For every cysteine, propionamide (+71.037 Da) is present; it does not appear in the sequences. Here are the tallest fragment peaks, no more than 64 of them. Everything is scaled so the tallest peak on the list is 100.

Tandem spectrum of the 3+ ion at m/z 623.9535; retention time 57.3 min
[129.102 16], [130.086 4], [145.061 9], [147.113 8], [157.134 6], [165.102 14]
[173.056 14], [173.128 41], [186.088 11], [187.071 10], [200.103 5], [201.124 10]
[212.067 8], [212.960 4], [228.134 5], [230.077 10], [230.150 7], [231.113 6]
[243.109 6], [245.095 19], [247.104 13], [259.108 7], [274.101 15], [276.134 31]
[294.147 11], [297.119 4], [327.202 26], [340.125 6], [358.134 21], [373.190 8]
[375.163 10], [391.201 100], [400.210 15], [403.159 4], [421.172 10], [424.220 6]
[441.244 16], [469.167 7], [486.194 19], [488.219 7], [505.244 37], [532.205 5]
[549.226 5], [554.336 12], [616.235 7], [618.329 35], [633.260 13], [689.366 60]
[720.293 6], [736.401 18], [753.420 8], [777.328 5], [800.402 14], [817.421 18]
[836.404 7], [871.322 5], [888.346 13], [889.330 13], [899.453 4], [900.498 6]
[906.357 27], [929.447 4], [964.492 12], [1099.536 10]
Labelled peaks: 147.113 is y1+; 294.147 is y2+; 391.201 is y3+; 505.244 is y4+; 618.329 is y5+; 689.366 is y6+; 817.421 is y7+; 964.492 is y8+; 173.056 is b2+; 230.077 is b3+; 358.134 is b4+; 486.194 is b5+; 633.260 is b6+; 720.293 is b7+; 906.357 is b9+; 129.102 is y1-H2O+; 130.086 is y1-NH3+; 230.150 is y2-CH4SO+; 327.202 is y3-CH4SO+; 373.190 is y3-H2O+; 441.244 is y4-CH4SO+; 488.219 is y4-NH3+; 753.420 is y7-CH4SO+; 800.402 is y7-NH3+; 900.498 is y8-CH4SO+; 212.067 is b3-H2O+; 340.125 is b4-H2O+; 469.167 is b5-NH3+; 616.235 is b6-NH3+; 888.346 is b9-H2O+; 889.330 is b9-NH3+; 145.061 is a2+; 186.088 is internal-GQ; 187.071 is internal-GE; 200.103 is internal-QA; 228.134 is internal-LN; 243.109 is internal-GGQ; 245.095 is internal-PM[Oxidation]; 274.101 is internal-SGE; 276.134 is internal-QF; 421.172 is internal-FSGE
Candidate peptides:
1. DGGQQFSGEFQALNPM[Oxidation]K (prob. 0.99)
Mods: oxidation on M16 | Molecular formula: C80H120N22O28S | Precursor error: +1.3 ppm | Share of listed intensity explained: 76% | Backbone bonds with an ion: 14 of 16 | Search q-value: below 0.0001 | Organism: Bos taurus

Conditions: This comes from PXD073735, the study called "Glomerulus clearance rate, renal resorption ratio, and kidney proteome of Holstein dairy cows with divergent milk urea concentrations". Sample organism: Bos taurus. Recorded for this sample: strain: German Holstein; material: kidney cortex and medulla; medium: total mixed ration, 15% crude protein. Proteins were digested with trypsin. Instrument: Q Exactive HF.